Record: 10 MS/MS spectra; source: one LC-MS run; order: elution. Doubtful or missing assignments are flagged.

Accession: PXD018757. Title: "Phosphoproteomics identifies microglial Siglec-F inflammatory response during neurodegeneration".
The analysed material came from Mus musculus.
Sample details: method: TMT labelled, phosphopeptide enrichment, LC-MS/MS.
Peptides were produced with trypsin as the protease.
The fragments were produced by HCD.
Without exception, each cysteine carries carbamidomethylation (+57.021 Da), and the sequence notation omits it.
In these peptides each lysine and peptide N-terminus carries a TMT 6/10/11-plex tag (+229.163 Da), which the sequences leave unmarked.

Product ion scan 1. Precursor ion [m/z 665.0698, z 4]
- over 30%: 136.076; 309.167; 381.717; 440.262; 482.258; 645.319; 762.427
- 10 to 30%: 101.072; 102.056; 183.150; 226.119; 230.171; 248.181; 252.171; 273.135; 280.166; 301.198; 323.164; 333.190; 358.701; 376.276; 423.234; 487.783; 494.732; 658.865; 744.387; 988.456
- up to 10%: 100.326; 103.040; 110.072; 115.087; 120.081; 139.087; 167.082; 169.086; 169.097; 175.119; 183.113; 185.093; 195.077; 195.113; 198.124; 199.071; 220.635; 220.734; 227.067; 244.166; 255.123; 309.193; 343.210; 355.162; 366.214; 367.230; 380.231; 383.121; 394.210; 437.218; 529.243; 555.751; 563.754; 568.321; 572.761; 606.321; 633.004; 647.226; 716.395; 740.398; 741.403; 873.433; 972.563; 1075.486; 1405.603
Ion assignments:
y7: 762.427
y7(2+): 381.717
y4: 440.262
b3: 645.319
b2: 482.258
imm Y: 136.076
PQ internal: 226.119
b4: 744.387
b3(2+): 323.164
b6(2+): 494.732
tag ion: 230.171
y6(2+): 333.190
b6: 988.456
imm E: 102.056
y4-17: 423.234
imm Q: 101.072
b7-18(2+): 529.243
imm H: 110.072
QPPA internal: 394.210
y5: 568.321
b11: 1405.603
b5: 873.433
b1: 367.230
y3: 343.210
PQ-28 internal: 198.124
PP internal: 195.113
y9: 972.563
a4: 716.395
PA internal: 169.097
y4(2+): 220.635
y1: 175.119
b7: 1075.486
b8-18(2+): 572.761
b5(2+): 437.218
Putative peptide: HDYVEDSSEGGLS[Phospho]PLPPQPPAR - weak or HDYVEDS[Phospho]SEGGLSPLPPQPPAR - very weak or HDYVEDSS[Phospho]EGGLSPLPPQPPAR - very weak
The peaks do not settle the modification site.

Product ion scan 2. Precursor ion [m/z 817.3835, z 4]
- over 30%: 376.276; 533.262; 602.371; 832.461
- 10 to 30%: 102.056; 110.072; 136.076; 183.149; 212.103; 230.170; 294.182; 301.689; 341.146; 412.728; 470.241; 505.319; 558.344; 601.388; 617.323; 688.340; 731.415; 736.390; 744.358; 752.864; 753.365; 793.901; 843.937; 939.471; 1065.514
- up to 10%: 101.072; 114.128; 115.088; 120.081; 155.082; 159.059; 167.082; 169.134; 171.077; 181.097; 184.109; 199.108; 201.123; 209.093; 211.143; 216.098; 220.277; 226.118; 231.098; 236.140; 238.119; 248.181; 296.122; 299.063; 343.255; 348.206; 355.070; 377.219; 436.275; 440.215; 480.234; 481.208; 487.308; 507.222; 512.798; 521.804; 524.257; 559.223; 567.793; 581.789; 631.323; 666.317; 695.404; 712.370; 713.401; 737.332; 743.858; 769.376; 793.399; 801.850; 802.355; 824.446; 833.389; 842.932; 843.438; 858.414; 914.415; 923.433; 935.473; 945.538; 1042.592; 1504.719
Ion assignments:
y3: 602.371
y1: 376.276
b8-98(2+): 533.262
y5: 832.461
y3(2+): 301.689
tag ion: 230.170
y4: 731.415
PL-28 internal: 183.149
NEP internal: 341.146
imm H: 110.072
b8-98: 1065.514
y2: 505.319
b11-98(2+): 688.340
PN internal: 212.103
b5(2+): 412.728
b12-98(2+) M+1: 753.365
b12-98(2+): 752.864
imm E: 102.056
b3: 558.344
b6(2+): 470.241
b6: 939.471
b11(2+): 737.332
b4(2+): 348.206
PVNE internal: 440.215
y7: 1042.592
b9-98(2+): 581.789
y4-18: 713.401
b5: 824.446
b12-98: 1504.719
PL internal: 211.143
b10-98(2+): 631.323
b12(2+) M+1: 802.355
b4: 695.404
b12(2+): 801.850
y7(2+): 521.804
y7-18(2+): 512.798
b14-98(2+): 858.414
y2-18: 487.308
ET internal: 231.098
b1: 343.255
y6: 945.538
PN-28 internal: 184.109
TN internal: 216.098
Putative peptide: ITNHEDGS[Phospho]PVNEPNETT[Phospho]PLTEPEK - moderate or ITNHEDGS[Phospho]PVNEPNET[Phospho]TPLTEPEK - very weak
The peaks do not settle the modification site.

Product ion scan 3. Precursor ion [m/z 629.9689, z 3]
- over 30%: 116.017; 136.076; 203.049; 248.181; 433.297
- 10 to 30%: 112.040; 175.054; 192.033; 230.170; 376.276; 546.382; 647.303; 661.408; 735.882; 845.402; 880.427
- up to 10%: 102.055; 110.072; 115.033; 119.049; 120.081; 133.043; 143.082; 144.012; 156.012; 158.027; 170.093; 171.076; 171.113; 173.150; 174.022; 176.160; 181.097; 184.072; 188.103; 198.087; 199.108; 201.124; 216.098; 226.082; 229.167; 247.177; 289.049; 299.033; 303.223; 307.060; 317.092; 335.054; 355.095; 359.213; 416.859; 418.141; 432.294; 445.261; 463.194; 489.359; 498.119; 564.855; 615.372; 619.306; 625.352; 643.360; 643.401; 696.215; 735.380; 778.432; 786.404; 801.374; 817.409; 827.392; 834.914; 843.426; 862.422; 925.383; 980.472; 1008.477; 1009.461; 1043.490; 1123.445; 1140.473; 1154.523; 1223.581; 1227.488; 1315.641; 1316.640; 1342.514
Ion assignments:
y2: 433.297
imm Y: 136.076
tag ion: 230.170
y3: 546.382
y1: 376.276
y4: 661.408
y4-18: 643.401
Putative peptide: GRSSLY[Phospho]SS[Phospho]DIGK - very weak or GRSSLY[Phospho]S[Phospho]SDIGK - very weak or GRSS[Phospho]LY[Phospho]SSDIGK - very weak or GRS[Phospho]SLY[Phospho]SSDIGK - very weak
The peaks do not settle the modification site.

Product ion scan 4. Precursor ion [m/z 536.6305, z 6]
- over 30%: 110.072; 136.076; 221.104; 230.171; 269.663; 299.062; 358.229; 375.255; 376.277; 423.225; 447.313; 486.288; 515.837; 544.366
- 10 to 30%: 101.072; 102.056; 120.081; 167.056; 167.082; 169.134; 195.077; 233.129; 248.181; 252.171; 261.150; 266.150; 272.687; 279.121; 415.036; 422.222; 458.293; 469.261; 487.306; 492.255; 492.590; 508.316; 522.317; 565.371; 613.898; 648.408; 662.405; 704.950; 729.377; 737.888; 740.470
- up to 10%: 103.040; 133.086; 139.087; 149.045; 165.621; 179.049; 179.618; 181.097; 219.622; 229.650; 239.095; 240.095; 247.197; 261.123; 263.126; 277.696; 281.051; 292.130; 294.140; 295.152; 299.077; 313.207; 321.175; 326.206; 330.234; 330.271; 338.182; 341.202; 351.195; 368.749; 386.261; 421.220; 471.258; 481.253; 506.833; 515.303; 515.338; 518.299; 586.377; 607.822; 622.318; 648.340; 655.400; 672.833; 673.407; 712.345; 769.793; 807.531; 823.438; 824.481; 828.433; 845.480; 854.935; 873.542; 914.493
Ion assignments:
tag ion: 230.171
y5(2+): 515.837
imm Y: 136.076
b2: 486.288
y3: 544.366
b1: 358.229
y2: 447.313
y1: 376.277
y3(2+): 272.687
b10(2+): 737.888
y10-98(2+): 740.470
imm Q: 101.072
b4-17: 729.377
b2-17: 469.261
imm E: 102.056
y9-98(2+): 704.950
y7(2+): 613.898
y8-98(2+): 648.408
a2: 458.293
y6(2+): 565.371
y5-18(2+): 506.833
a1: 330.234
y4-18: 655.400
b9-17(2+): 672.833
y4: 673.407
b12(2+): 854.935
VKE internal: 586.377
Putative peptide: QQPYQM[Oxidation]RPSLYALS[Phospho]PVKEPAK - very strong
Explained intensity: 47% | Residues the ladder does not order: P3-L10, Y11-A12, L13-S14

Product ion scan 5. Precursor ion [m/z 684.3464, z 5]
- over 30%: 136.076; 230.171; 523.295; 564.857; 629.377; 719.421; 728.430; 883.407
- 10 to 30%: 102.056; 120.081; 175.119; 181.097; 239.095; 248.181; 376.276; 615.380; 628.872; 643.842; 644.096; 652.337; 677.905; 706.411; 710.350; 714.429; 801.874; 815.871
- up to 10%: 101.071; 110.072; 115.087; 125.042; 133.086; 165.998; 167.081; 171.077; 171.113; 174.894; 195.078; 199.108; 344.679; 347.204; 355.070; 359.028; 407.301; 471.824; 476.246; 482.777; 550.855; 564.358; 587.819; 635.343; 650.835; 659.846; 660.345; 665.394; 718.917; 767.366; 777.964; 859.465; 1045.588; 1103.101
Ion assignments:
b7(2+): 629.377
imm Y: 136.076
y13-98(2+): 883.407
b9-18(2+): 719.421
y7(2+): 523.295
tag ion: 230.171
b9(2+): 728.430
b6(2+): 564.857
imm E: 102.056
y9(2+): 652.337
y1: 175.119
y12-98(2+): 801.874
PT-18 internal: 181.097
b8(2+): 677.905
b3(2+): 407.301
y11(2+): 767.366
y4: 476.246
y8(2+): 587.819
PT-28 internal: 171.113
y7: 1045.588
b10(2+): 777.964
y3: 347.204
b4(2+): 471.824
PT internal: 199.108
Putative peptide: LLKEGEEPTVYS[Phospho]DDEEPKDETAR - strong or LLKEGEEPTVY[Phospho]SDDEEPKDETAR - very weak
The peaks do not settle the modification site.
Explained intensity: 64% | Residues the ladder does not order: L1-K3, G5-E6, Y11-S12, P17-D19, T21-A22

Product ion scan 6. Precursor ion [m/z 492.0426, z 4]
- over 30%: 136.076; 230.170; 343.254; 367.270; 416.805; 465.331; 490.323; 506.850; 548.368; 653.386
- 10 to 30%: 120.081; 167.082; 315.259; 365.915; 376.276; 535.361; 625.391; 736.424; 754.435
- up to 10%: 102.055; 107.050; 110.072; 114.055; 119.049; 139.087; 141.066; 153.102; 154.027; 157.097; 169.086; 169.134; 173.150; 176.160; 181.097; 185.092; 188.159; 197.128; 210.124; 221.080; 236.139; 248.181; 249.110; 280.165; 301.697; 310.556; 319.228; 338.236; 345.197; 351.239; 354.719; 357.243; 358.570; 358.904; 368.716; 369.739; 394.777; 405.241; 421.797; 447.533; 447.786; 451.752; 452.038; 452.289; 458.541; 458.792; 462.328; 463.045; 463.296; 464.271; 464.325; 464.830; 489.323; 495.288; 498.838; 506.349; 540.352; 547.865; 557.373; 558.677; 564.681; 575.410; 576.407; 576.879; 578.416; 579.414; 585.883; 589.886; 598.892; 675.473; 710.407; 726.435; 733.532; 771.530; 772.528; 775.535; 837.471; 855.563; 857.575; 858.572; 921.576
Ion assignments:
imm Y: 136.076
y4(2+): 465.331
b2: 490.323
b1: 343.254
tag ion: 230.170
b3: 653.386
y5-98(2+): 506.850
y2(2+): 367.270
y3(2+): 416.805
imm F: 120.081
a1: 315.259
y1: 376.276
a3: 625.391
b4-18: 736.424
b4: 754.435
PV-28 internal: 169.134
a2: 462.328
y4(3+): 310.556
y6-98(2+): 557.373
y2: 733.532
a4: 726.435
PV internal: 197.128
b5-18: 837.471
Putative peptide: IFYTTT[Phospho]PVKK - very strong
Explained intensity: 66% | Residues the ladder does not order: T5-T6

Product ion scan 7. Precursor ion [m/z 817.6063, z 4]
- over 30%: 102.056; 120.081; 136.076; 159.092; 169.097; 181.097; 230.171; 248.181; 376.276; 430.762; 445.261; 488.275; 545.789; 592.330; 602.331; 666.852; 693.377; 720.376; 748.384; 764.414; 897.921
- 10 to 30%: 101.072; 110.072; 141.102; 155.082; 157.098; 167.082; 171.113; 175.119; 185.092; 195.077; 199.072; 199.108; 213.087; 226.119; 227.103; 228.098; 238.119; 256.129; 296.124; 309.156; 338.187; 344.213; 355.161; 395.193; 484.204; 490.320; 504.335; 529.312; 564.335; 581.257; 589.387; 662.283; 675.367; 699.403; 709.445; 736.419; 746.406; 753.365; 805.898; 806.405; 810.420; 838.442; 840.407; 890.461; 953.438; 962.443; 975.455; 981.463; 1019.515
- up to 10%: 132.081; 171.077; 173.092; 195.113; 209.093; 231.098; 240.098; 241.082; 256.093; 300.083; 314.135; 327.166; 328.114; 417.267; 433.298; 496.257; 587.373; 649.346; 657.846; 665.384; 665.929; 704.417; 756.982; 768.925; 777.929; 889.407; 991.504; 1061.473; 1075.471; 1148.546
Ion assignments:
tag ion: 230.171
y6(2+): 488.275
imm W: 159.092
b5: 764.414
imm F: 120.081
b4: 693.377
y10(2+): 748.384
y13-98(2+): 897.921
y5(2+): 430.762
b3: 592.330
b2: 445.261
y8(2+): 602.331
imm E: 102.056
y1: 376.276
y9(2+): 666.852
imm Y: 136.076
y7(2+): 545.789
y12-98(2+): 840.407
b4-18: 675.367
y2: 490.320
b1: 344.213
y14-98(2+): 962.443
y11(2+) M+1: 806.405
b5-18: 746.406
a5: 736.419
TA-18 internal: 155.082
y11(2+): 805.898
b7-98: 1019.515
y3: 589.387
a3: 564.335
y4: 704.417
y9-18(2+): 657.846
TA internal: 173.092
a4: 665.384
a2: 417.267
Putative peptide: NTFTAWS[Phospho]EEDS[Phospho]DYEIDDRDVNK - very strong
Explained intensity: 59% | Residues the ladder does not order: W6-S11

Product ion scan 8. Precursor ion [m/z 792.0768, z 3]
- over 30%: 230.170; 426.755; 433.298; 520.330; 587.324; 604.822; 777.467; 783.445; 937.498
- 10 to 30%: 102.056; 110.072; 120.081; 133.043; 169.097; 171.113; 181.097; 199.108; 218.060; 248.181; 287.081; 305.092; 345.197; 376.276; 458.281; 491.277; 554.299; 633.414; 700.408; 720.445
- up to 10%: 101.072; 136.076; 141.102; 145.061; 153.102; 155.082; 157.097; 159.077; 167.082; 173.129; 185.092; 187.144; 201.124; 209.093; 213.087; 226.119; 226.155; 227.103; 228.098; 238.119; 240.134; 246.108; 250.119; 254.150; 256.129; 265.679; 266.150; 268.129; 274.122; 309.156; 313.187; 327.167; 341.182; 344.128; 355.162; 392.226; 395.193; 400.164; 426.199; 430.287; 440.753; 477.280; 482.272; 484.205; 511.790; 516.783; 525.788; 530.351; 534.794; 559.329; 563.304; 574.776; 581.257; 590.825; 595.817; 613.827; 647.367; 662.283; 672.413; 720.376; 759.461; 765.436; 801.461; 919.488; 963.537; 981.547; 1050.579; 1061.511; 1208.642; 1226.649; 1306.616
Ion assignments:
y3: 520.330
b5-98: 783.445
y2: 433.298
tag ion: 230.170
y6: 777.467
b3: 587.324
y7: 937.498
y4: 633.414
b4: 700.408
y1: 376.276
y5: 720.445
imm C(cam): 133.043
PT-18 internal: 181.097
CGS-18 internal: 287.081
b1: 345.197
CGS internal: 305.092
b2: 458.281
imm E: 102.056
PT-28 internal: 171.113
PT internal: 199.108
CG internal: 218.060
y8: 1050.579
y10: 1208.642
TSG-18 internal: 228.098
TSG internal: 246.108
b7-18: 1061.511
LC internal: 274.122
GT internal: 159.077
a3: 559.329
SG internal: 145.061
SL-28 internal: 173.129
b10-18: 1306.616
y6-18: 759.461
y7-18: 919.488
b7-98: 981.547
a4: 672.413
SL internal: 201.124
a2: 430.287
b10-98: 1226.649
Putative peptide: DLELT[Phospho]PTSGTLCGSLSGK - very strong
Explained intensity: 63% | Residues the ladder does not order: T5-S8, G9-T10

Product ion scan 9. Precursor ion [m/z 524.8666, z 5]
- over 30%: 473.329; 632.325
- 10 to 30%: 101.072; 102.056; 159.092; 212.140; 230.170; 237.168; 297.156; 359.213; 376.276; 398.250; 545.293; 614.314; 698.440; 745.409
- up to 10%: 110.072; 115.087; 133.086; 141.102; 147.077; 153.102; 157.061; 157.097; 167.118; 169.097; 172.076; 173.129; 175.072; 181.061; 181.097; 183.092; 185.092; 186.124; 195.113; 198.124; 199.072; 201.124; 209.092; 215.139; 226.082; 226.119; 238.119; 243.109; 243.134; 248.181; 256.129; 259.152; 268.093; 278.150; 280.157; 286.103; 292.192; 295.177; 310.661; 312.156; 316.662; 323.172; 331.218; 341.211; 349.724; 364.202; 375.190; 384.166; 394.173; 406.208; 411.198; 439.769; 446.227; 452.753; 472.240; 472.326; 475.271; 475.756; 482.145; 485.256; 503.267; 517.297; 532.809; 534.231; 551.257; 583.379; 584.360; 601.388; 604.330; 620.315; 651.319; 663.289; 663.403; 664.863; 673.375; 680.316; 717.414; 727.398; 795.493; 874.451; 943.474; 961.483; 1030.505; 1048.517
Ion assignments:
y2: 473.329
b3: 632.325
b3-18: 614.314
y5(2+): 398.250
imm E: 102.056
y1: 376.276
b1: 359.213
tag ion: 230.170
b4: 745.409
y2(2+): 237.168
imm Q: 101.072
b2: 545.293
y4: 698.440
imm W: 159.092
PAQ internal: 297.156
PQ internal: 226.119
PPQ internal: 323.172
y3-17: 584.360
PA internal: 169.097
b5: 874.451
y5: 795.493
a3: 604.330
PA-28 internal: 141.102
y6-98(2+): 439.769
PP internal: 195.113
a1: 331.218
LE internal: 243.134
b6-18: 943.474
PAQN internal: 411.198
y3: 601.388
a4: 717.414
a2: 517.297
b7-18: 1030.505
b4-18: 727.398
b7: 1048.517
LE-28 internal: 215.139
SS-28 internal: 147.077
y4(2+): 349.724
SL internal: 201.124
y4-17(2+): 341.211
SL-28 internal: 173.129
SPA-18 internal: 238.119
b6: 961.483
SS-18 internal: 157.061
QN internal: 243.109
SP internal: 185.092
SPA internal: 256.129
SS internal: 175.072
PQ-28 internal: 198.124
y3-18: 583.379
NWT[Phospho] internal: 482.145
y7-98(2+): 532.809
PP-28 internal: 167.118
SP-28 internal: 157.097
Putative peptide: EWSLESSPAQNWT[Phospho]PPQPK - very strong
Explained intensity: 77% | Residues the ladder does not order: P8-T13

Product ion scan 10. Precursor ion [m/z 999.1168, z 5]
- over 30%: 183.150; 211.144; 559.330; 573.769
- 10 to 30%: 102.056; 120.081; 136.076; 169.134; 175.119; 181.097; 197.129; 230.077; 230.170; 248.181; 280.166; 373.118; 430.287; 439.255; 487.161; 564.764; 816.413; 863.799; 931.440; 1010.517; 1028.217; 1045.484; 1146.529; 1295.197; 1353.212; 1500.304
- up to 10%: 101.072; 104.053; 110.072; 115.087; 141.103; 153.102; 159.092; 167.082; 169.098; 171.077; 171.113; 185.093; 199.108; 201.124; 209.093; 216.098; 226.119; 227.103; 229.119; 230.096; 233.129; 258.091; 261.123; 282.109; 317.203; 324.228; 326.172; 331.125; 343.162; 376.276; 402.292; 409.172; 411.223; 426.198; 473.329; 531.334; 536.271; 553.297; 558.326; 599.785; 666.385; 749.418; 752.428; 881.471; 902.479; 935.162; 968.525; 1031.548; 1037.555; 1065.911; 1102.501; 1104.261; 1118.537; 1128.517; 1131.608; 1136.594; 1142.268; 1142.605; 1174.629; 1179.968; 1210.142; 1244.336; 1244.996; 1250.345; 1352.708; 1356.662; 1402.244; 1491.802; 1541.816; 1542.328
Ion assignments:
b3: 559.330
b8: 1146.529
tag ion: 230.170
b6: 931.440
b7: 1045.484
y19(2+) M+1: 1353.212
y18(2+): 1295.197
y18(3+): 863.799
imm Y: 136.076
y1: 175.119
PIID internal: 439.255
b5: 816.413
b2: 430.287
PCD internal: 373.118
y8: 1010.517
imm E: 102.056
y22(2+): 1500.304
PCDN internal: 487.161
y16(2+): 1210.142
y23-98(2+) M+1: 1542.328
y19(2+): 1352.708
IDN internal: 343.162
y20(2+): 1402.244
a3: 531.334
y20(3+): 935.162
b8-18: 1128.517
a8: 1118.537
b1: 317.203
PII internal: 324.228
PIIDN internal: 553.297
y7: 881.471
PIIDNI internal: 666.385
b10: 1356.662
y22-17(2+): 1491.802
a2: 402.292
y6: 752.428
y23-98(2+): 1541.816
DNT internal: 331.125
y25(3+): 1136.594
PVVD internal: 411.223
Putative peptide: SLEPCDNTPIIDNIT[Phospho]PVVDGISAEKEKYDEEITSLYR - very strong
Explained intensity: 50% | Residues the ladder does not order: P4-C5, P9-I10, I11-D12, N13-T15, P16-V17, G20-I21, S22-D29, I32-Y36